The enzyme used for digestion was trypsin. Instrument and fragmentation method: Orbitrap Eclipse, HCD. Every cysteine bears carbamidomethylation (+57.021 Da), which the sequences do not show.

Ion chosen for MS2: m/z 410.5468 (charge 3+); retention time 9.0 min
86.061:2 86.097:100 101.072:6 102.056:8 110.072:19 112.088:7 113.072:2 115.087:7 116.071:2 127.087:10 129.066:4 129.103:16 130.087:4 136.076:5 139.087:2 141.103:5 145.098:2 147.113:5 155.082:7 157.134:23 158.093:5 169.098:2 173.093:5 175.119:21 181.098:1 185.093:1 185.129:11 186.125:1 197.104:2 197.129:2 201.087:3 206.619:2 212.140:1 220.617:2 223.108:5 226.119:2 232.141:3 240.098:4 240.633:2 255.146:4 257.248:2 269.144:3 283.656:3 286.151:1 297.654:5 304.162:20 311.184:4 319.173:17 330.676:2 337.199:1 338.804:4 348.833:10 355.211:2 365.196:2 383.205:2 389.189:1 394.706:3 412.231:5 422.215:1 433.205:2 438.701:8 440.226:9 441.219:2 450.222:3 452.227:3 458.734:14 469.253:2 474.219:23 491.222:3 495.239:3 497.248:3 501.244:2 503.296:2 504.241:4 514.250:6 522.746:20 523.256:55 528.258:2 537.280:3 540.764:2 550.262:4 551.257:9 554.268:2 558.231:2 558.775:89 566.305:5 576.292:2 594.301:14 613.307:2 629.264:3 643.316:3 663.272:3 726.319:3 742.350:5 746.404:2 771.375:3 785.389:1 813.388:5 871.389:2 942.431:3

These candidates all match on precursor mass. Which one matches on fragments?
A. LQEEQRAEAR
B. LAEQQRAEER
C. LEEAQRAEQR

B.

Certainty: secure, 99%
Peaks accounted for: 86.097 is immonium L/I, 101.072 is immonium Q, 102.056 is immonium E, 112.088 is immonium R-17, 157.134 is a2, 158.093 is y1-17, 173.093 is AE-28 internal, 175.119 is y1, 185.129 is b2, 201.087 is AE internal, 286.151 is y2-18, 304.162 is y2, 330.676 is y5^2+, 394.706 is y6^2+, 433.205 is y3, 450.222 is y7-17^2+, 458.734 is y7^2+, 504.241 is y4, 514.250 is y8-18^2+, 523.256 is y8^2+, 528.258 is b9^2+, 550.262 is y9-17^2+, 558.775 is y9^2+, 643.316 is y5-17, 771.375 is y6-17
Further peaks fit a co-eluting peptide: GPREPGPAGRGDGDSGR, 4+, precursor 410.20. Ions: 155.082 is b2, 232.141 is y2, 311.184 is b3, 319.173 is y3, 440.226 is b4, 491.222 is y5, 537.280 is b5, 594.301 is b6, 663.272 is y7